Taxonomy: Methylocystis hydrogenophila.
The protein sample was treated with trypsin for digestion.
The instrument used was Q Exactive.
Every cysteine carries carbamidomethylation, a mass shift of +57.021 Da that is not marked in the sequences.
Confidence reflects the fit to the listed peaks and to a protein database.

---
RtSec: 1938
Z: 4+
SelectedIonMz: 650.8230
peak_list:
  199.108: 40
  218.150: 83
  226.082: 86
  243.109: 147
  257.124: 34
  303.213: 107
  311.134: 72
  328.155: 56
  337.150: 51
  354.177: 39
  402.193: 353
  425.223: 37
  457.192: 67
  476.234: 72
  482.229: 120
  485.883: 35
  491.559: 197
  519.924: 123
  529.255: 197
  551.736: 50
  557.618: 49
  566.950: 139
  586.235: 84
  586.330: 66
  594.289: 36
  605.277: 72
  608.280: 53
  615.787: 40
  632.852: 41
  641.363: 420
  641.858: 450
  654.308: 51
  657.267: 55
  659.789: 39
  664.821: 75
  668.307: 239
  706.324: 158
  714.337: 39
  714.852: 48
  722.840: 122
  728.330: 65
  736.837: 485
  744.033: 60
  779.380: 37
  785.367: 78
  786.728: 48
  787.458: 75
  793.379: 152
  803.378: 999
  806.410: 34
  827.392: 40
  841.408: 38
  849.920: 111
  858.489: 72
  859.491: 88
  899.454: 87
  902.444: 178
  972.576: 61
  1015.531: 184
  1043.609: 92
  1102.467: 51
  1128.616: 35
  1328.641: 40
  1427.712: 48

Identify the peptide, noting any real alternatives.
NQKPETEYHAHHILVPTEEEAK
P(correct): 0.99
Not ruled out: none

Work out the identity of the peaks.
803.378 (y7); 736.837 (b12²⁺); 402.193 (y7²⁺); 668.307 (b11²⁺); 529.255 (b13³⁺); 491.559 (b12³⁺); 1015.531 (y9); 902.444 (y8); 706.324 (y6); 793.379 (b13²⁺); 243.109 (b2); 566.950 (b14³⁺); 849.920 (b14²⁺); 899.454 (b15²⁺); 226.082 (b2-NH3); 586.235 (internal PTEEE); 218.150 (y2); 785.367 (y7-H2O); 476.234 (y4); 605.277 (y5); 457.192 (internal PETE); 728.330 (b12-NH3²⁺); 744.033 (y19³⁺); 786.728 (y20³⁺); 827.392 (b7); 199.108 (internal PT); 354.177 (b3-NH3); 659.789 (b11-NH3²⁺); 841.408 (b14-NH3²⁺); 1128.616 (y10)

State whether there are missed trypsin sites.
Zero.

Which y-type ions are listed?
y2, y4, y5, y6, y7, y8, y9, y10, y19 and y20.

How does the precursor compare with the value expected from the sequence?
theoretical_mz=650.8239; error=-1.5 ppm.